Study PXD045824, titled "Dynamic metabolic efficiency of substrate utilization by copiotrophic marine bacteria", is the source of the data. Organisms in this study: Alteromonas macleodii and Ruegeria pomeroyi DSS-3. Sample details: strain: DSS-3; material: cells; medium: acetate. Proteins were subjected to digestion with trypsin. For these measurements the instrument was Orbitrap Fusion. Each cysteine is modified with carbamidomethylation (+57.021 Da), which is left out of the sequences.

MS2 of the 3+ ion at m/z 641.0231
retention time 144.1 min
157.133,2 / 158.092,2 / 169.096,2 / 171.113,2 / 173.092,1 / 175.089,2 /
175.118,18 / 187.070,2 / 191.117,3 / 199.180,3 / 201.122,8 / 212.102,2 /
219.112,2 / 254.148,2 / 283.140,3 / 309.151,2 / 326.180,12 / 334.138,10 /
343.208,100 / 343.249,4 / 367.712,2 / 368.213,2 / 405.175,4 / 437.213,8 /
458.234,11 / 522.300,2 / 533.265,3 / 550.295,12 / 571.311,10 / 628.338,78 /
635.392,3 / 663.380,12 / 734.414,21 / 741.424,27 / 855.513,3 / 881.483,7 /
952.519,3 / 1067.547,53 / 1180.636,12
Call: PGPGQLLAFADLIGLDPAR (secure)
Modifications: none
Chemical formula: C88H141N23O25
Calculated mass: 1920.0469 Da
Protein match: phosphoglycolate phosphatase (SPO2751, Q5LPU8)
Protein's organism: Ruegeria pomeroyi
Neutral mass: 1920.047 Da
Peak labels: 175.118: y1 +R | 343.208: y3 +PA | 458.234: y4 +D | 571.311: y5 +L | 628.338: y6 +G | 741.424: y7 +I | 309.151: b4 | 437.213: b5 +Q | 550.295: b6 +L | 663.380: b7 +L | 734.414: b8 +A | 881.483: b9 +F | 952.519: b10 +A | 1067.547: b11 +D | 1180.636: b12 +L | 158.092: y1-NH3 | 326.180: y3-NH3 | 533.265: b6-NH3 | 522.300: a6 | 169.096: int PA | 171.113: int IG | 187.070: int AD | 191.117: int AF-CO | 212.102: int GPG | 219.112: int AF | 283.140: int PGQ | 334.138: int FAD | 405.175: int AFAD